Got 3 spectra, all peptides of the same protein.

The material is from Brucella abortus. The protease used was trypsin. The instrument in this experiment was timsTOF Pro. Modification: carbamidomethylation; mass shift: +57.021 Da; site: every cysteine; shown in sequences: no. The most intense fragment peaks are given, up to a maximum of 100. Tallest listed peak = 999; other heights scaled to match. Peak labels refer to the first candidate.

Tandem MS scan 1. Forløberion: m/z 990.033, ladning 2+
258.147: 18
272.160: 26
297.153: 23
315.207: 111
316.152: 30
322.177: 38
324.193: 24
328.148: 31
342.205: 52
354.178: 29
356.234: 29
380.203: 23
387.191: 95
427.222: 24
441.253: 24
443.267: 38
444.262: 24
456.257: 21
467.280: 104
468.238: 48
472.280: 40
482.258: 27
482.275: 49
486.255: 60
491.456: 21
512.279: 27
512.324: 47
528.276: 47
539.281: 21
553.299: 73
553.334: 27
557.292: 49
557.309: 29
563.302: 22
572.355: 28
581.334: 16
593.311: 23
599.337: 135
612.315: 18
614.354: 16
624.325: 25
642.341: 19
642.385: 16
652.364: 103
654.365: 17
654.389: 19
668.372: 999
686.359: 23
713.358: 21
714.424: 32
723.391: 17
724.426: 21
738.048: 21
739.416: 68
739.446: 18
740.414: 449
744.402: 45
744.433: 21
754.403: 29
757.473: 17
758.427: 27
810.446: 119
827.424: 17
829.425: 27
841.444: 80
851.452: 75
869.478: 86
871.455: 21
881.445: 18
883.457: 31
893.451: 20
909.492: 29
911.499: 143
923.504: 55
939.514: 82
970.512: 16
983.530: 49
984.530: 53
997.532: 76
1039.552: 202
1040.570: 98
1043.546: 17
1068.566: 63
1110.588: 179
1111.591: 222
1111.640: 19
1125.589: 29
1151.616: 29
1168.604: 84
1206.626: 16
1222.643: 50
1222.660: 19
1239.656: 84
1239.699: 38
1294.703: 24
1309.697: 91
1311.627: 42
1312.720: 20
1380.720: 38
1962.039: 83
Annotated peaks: [(315.207, "y_3 +PAK"), (443.267, "y_4 +Q"), (668.372, "y_6 +PQ"), (739.416, "y_7 +A"), (810.446, "y_8 +A"), (911.499, "y_9 +T"), (1039.552, "y_11 +GA"), (1110.588, "y_12 +A"), (1309.697, "y_14 +AQ"), (1380.720, "y_15 +A"), (258.147, "b_3 +SVA"), (387.191, "b_4 +E"), (486.255, "b_5 +V"), (599.337, "b_6 +L"), (869.478, "b_9 +AAQ"), (997.532, "b_11 +AG"), (1068.566, "b_12 +A"), (468.238, "b_5-18"), (581.334, "b_6-18"), (652.364, "b_7-18"), (723.391, "b_8-18"), (851.452, "b_9-18"), (1151.616, "b_13-18"), (1222.643, "b_14-18"), (1040.570, "a_12"), (297.153, "internal APQ"), (324.193, "internal EVL-18"), (342.205, "internal EVL"), (354.178, "internal PQQ"), (1111.591, "y_12 M+1")]
Candidate: SVAEVLAAQAGATAAPQQPAK
Reliability: 99%

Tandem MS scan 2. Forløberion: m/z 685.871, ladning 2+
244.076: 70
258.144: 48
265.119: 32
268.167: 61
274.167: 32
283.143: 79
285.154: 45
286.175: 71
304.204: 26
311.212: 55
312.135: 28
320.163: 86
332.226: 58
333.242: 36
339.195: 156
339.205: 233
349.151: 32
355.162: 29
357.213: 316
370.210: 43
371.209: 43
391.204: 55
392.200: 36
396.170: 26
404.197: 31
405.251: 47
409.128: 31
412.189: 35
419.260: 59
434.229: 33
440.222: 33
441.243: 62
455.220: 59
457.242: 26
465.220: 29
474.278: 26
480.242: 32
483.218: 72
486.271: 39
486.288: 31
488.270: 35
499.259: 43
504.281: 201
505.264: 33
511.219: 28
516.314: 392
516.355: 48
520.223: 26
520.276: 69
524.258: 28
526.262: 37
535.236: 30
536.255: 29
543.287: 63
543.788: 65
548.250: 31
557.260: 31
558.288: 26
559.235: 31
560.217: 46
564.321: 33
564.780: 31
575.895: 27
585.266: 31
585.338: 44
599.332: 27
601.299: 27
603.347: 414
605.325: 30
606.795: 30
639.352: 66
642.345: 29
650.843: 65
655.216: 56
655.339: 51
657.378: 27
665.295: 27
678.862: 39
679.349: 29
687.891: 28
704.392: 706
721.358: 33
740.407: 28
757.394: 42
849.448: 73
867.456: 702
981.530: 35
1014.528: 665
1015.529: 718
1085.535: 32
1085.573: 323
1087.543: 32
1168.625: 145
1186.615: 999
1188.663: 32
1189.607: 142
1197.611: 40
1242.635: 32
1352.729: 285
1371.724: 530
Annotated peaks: [(332.226, "y_3 +GKK"), (419.260, "y_4 +S"), (516.314, "y_5 +P"), (603.347, "y_6 +S"), (704.392, "y_7 +T"), (867.456, "y_8 +Y"), (434.229, "y_8(2+)"), (1014.528, "y_9 +F"), (1085.573, "y_10 +A"), (543.287, "y_10(2+)"), (1186.615, "y_11 +T"), (286.175, "b_3 +AIT"), (357.213, "b_4 +A"), (504.281, "b_5 +F"), (585.338, "y_6-18"), (849.448, "y_8-18"), (499.259, "y_9-17(2+)"), (268.167, "b_3-18"), (339.205, "b_4-18"), (486.271, "b_5-18"), (265.119, "internal YT"), (320.163, "internal TAF"), (370.210, "internal PSGK"), (412.189, "internal FYT"), (543.788, "y_10(2+) M+1"), (1015.529, "y_9 M+1")]
Candidate: AITAFYTSPSGKK
Reliability: 99%

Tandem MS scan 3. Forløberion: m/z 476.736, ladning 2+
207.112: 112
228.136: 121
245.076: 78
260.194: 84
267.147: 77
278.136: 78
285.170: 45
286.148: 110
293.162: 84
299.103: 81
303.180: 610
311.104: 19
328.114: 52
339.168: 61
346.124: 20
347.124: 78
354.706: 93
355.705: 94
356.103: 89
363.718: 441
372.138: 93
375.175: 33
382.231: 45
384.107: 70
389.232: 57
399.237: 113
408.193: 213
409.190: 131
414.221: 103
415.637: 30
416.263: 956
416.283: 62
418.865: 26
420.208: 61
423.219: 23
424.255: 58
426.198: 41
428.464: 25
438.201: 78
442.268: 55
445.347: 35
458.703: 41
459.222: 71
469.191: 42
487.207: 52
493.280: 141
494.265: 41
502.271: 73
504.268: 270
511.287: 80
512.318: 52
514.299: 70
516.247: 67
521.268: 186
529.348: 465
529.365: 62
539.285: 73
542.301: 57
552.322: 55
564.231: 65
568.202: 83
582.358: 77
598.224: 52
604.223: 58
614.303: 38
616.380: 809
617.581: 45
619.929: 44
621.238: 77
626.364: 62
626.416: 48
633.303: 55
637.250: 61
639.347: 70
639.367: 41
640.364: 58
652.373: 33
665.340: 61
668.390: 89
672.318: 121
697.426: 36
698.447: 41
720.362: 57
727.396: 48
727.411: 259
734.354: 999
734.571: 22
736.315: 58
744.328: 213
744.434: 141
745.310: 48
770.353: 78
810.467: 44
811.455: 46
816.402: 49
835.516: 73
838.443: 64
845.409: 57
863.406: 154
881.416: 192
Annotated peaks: [(260.194, "y_2 +LK"), (389.232, "y_3 +E"), (504.268, "y_4 +D"), (633.303, "y_5 +E"), (734.354, "y_6 +T"), (881.416, "y_7 +F"), (564.231, "b_5"), (863.406, "y_7-18")]
Candidate: AFTEDELK
Reliability: 99%

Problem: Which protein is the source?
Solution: DUF2059 domain-containing protein (BruAb1_1016, Q57DB8).

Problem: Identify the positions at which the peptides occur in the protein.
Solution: AFTEDELK (107-114), AITAFYTSPSGKK (115-127), SVAEVLAAQAGATAAPQQPAK (157-177).

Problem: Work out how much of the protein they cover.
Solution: 24%, that is 42 of 178 residues.